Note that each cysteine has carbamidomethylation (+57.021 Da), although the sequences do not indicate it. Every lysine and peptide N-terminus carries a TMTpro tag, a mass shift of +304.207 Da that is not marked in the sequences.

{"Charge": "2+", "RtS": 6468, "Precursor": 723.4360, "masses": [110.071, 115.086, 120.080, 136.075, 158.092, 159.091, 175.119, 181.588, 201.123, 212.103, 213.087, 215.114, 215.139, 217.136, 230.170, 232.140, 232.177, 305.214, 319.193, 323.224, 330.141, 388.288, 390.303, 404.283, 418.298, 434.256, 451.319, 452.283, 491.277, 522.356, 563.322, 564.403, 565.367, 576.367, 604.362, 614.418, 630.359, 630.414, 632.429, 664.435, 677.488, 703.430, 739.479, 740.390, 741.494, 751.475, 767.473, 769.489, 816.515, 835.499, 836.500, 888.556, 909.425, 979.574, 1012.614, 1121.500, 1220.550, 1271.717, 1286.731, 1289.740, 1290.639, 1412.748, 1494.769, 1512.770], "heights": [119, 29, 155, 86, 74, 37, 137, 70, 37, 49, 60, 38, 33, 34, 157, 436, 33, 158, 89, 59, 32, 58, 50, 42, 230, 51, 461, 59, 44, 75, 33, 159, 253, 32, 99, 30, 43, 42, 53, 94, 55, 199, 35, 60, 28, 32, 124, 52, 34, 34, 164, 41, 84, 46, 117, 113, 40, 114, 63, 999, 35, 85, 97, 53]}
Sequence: EGIVIALVDGR
Confidence: 99%
Modified residues: only the fixed ones
Calculated monoisotopic mass: 1444.8574 Da
Precursor mass error: +0.0 ppm
Matched intensity: 23%
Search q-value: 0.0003
Source protein: Prolyl endopeptidase FAP (Fap, P97321)
Location: 565-575
Protein's organism: Mus musculus
Peak annotations: 158.092 -> y1-NH3, 175.119 -> y1, 215.114 -> y2-NH3, 232.140 -> y2, 305.214 -> whole tag, 330.141 -> y3-NH3, 434.256 -> b1, 491.277 -> b2, 576.367 -> a3, 604.362 -> b3, 630.359 -> y6, 703.430 -> b4, 816.515 -> b5, 1012.614 -> y10

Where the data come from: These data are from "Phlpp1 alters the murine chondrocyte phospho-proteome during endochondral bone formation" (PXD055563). This one is from Mus musculus. The sample: material: chondrocytes; extract: total protein (unenriched); fraction: 06. Digestion protease: trypsin. The data come from Orbitrap Fusion Lumos.